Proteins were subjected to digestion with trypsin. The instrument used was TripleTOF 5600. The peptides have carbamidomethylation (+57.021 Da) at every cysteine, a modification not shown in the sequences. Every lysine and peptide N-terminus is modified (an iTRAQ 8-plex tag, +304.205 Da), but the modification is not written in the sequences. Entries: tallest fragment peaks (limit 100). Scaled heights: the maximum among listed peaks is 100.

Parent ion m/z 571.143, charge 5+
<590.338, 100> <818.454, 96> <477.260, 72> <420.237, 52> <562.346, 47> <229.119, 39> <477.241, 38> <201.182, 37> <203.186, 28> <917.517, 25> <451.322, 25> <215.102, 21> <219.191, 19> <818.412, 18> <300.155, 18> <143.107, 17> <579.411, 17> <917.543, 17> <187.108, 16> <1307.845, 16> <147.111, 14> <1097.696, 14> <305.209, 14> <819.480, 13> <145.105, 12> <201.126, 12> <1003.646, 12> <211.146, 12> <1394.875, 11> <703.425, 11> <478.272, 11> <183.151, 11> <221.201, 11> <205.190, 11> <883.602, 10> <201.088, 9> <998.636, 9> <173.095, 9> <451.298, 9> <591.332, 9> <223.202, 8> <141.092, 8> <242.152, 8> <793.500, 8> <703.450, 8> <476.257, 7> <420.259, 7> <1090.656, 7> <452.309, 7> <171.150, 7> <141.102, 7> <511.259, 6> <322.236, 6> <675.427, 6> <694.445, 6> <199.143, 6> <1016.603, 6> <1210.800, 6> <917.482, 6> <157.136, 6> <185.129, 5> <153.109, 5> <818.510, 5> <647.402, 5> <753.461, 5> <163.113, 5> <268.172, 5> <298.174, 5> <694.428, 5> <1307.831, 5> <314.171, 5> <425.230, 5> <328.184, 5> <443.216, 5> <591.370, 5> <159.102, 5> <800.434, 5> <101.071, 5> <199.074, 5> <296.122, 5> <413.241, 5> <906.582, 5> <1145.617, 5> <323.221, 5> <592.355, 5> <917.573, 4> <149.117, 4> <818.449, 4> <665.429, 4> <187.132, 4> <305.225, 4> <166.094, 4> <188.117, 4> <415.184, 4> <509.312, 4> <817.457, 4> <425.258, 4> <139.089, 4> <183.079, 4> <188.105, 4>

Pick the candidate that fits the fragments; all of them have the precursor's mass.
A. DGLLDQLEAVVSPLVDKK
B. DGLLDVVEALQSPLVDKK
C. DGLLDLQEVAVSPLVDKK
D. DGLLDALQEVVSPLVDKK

Answer: B, DGLLDVVEALQSPLVDKK. Count the b and y ions that match: 12 for A, 16 for B, 12 for C and 12 for D.

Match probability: 0.99
Marked peaks: imm(Q) at 101.071; int(AL) at 185.129; int(DV-CO) at 187.108; int(VV) at 199.143; int(DV) at 215.102; int(LD) at 229.119; int(SPL) at 298.174; int(VEA) at 300.155; cleaved tag at 305.209; int(DVV) at 314.171; int(LDV) at 328.184; b1 at 420.237; y1 at 451.322; b2 at 477.260; a3 at 562.346; b3 at 590.338; int(VDK) at 647.402; a4 at 675.427; b4 at 703.425; y8-NH3++ at 753.461; b5-H2O at 800.434; b5 at 818.454; y9++ at 818.510; y2 at 883.602; b6 at 917.517; y3 at 998.636; b7 at 1016.603; y4 at 1097.696; b8 at 1145.617; y5 at 1210.800; y6 at 1307.845; y7 at 1394.875